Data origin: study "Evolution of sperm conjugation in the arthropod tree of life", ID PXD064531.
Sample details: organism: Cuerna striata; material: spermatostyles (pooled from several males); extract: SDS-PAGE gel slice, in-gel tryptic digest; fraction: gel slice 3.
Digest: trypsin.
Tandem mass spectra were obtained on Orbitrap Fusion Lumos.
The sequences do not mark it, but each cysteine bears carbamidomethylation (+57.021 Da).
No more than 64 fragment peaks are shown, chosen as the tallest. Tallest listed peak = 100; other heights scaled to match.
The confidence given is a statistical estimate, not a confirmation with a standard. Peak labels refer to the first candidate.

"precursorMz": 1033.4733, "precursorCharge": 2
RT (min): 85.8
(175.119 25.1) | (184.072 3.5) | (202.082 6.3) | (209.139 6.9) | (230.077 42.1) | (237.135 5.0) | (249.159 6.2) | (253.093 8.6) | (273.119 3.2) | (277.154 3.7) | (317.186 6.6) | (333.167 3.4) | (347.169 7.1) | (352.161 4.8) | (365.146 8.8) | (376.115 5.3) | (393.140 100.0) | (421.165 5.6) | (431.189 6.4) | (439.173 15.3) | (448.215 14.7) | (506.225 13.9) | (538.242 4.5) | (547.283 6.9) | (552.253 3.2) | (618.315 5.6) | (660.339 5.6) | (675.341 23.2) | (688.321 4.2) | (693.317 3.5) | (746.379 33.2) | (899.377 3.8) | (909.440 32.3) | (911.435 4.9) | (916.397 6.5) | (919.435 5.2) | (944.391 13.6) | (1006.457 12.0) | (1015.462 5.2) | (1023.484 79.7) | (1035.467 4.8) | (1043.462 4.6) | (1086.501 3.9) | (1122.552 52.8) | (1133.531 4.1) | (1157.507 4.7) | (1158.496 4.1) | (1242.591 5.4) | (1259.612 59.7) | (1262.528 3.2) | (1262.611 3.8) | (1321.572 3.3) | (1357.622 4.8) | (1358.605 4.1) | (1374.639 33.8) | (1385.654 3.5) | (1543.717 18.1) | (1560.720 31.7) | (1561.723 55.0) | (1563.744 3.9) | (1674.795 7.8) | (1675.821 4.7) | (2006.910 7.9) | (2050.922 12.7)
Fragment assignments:
393.14  b3
1023.48  y10
1259.61  y12
1561.72  y14 isotope
1122.55  y11
230.08  b2
1374.64  y13
746.38  y8
909.44  y9
1560.72  y14
175.12  y1
675.34  y7
439.17  int(WDH)
448.22  y4
506.23  b4
944.39  b7
1006.46  y10-NH3
365.15  a3
253.09  int(DH)
347.17  y3
547.28  y5
209.14  int(HV-CO)
916.40  a7
431.19  y4-NH3
202.08  a2
249.16  int(YI-CO)
618.32  y6
1242.59  y12-NH3
376.12  b3-NH3
1015.46  a8
237.14  int(HV)
352.16  int(DHV)
1357.62  y13-NH3
1157.51  b9
1043.46  b8
538.24  int(WDHV)
277.15  int(YI)
552.25  int(IWDH)
273.12  y2-NH3
Candidate: NDYIWDHVNYAGAVTGDR (99%)
Molecular formula: C91H128N26O30 | Precursor mass error: +1.5 ppm | Intensity explained: 85% | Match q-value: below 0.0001 | Observed mass: 2064.932 Da | Stretches of unproven order: N1-D2, G16-D17